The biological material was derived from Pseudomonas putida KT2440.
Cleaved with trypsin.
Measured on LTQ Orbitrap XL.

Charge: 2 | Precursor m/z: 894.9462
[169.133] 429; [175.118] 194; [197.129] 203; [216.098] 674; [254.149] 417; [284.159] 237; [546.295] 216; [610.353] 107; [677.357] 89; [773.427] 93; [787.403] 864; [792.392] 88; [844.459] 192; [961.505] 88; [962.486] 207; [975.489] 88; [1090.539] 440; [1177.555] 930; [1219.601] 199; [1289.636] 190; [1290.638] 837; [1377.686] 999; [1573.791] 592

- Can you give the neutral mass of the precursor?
  1787.878 Da, calculated as (m/z − 1.00728) × 2.

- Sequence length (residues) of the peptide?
  Residue count: 18.

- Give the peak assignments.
  169.133 int. PV-CO, 175.118 y_1, 197.129 int. PV, 216.098 b_2, 284.159 int. PVS, 546.295 y_6, 773.427 y_8, 787.403 y_16++, 844.459 y_9, 975.489 y_10, 1090.539 y_11, 1177.555 y_12, 1290.638 y_13, 1377.686 y_14, 1573.791 y_16

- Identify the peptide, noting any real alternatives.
  SQPVSLSDMAQVSGVGAR
Assignment confidence: confident, 99%